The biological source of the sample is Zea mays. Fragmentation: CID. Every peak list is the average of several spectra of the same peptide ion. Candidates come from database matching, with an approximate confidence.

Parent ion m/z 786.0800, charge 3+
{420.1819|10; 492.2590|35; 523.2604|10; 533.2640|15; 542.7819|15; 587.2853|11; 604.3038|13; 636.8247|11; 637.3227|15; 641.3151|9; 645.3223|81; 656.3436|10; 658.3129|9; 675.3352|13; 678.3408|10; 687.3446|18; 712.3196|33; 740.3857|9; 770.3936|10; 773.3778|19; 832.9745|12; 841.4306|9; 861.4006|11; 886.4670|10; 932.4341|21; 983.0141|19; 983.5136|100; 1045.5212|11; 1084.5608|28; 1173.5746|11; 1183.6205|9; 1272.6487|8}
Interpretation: NTFGLAAGEALQVTPLQPGQSTR (prob. 0.99)
Molecular formula: C102H166N30O34
Calculated monoisotopic mass: 2355.2183 Da
Explained intensity: 73%
Cleavages seen: 13 of 22
Peak labels:
{420.1819|10 "b4"; 492.2590|35 "y9^2"; 523.2604|10 "?"; 533.2640|15 "b5"; 542.7819|15 "y10^2"; 587.2853|11 "?"; 604.3038|13 "b6"; 636.8247|11 "?"; 637.3227|15 "?"; 641.3151|9 "?"; 645.3223|81 "y6"; 656.3436|10 "y12^2"; 658.3129|9 "b7-17"; 675.3352|13 "b7"; 678.3408|10 "?"; 687.3446|18 "?"; 712.3196|33 "?"; 740.3857|9 "?"; 770.3936|10 "?"; 773.3778|19 "y7"; 832.9745|12 "?"; 841.4306|9 "y16^2"; 861.4006|11 "b9"; 886.4670|10 "y8"; 932.4341|21 "b10"; 983.0141|19 "?"; 983.5136|100 "y9"; 1045.5212|11 "b11"; 1084.5608|28 "y10"; 1173.5746|11 "b12"; 1183.6205|9 "y11"; 1272.6487|8 "b13"}